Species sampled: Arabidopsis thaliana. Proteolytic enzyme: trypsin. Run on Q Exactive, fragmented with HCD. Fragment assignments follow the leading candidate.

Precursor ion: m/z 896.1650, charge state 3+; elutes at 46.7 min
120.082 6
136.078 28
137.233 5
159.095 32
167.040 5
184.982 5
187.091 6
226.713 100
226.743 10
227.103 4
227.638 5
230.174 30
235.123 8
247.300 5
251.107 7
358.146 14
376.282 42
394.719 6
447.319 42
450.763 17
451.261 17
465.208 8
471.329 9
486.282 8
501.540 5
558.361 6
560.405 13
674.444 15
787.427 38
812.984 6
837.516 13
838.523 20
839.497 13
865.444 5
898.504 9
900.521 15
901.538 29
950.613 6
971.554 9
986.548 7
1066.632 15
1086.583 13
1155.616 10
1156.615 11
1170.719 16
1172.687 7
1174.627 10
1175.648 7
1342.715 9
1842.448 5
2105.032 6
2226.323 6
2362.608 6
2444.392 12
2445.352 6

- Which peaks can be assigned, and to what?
  * 376.282 = y1 +K[+229.1629]
* 447.319 = y2 +A
* 560.405 = y3 +L
* 674.444 = y4 +N
* 837.516 = y5 +Y
* 950.613 = y6 +I
* 471.329 = b3 +[+229.1629]-AGL
* 558.361 = b4 +S
* 787.427 = b6 +DN
* 900.521 = b7 +L
* 971.554 = b8 +A
* 1086.583 = b9 +D
* 1156.615 = y19-17^2+
* 1155.616 = b10-18
* 465.208 = SYVD internal
* 136.078 = Y immonium
* 230.174 = cleaved tag

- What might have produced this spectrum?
  [+229.1629]-AGLSDNLADSVSYVDIYNLAK[+229.1629] (prob. 99%)

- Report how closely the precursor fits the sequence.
  Against the calculated m/z of 896.1495, the error is +17.3 ppm.